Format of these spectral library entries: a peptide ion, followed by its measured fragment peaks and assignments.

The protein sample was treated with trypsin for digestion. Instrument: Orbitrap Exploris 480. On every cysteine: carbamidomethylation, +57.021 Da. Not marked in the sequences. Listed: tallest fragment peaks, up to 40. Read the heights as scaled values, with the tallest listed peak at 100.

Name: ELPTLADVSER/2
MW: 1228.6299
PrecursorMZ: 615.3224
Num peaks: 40
110.071 15
120.081 17
129.102 15
130.086 6
133.061 6
136.076 13
143.118 4
147.113 10
171.113 15 internal-PT-CO
173.128 4
175.119 10 y1
181.097 11 internal-PT-H2O
187.144 5
197.129 8
199.108 14 internal-PT
201.123 12
215.139 27 a2
225.123 4 b2-H2O
243.134 6 b2
294.182 7
312.131 7
357.250 7
391.193 4 y3
405.214 4
444.282 3
490.262 18 y4
498.210 4
498.256 4 internal-PTLAD
558.336 5
605.289 21 y5
676.326 51 y6
731.410 10
786.444 6
789.409 55 y7
890.457 52 y8
900.441 13
917.489 16
987.509 100 y9
1054.548 7
1227.692 5
ID confidence: 99%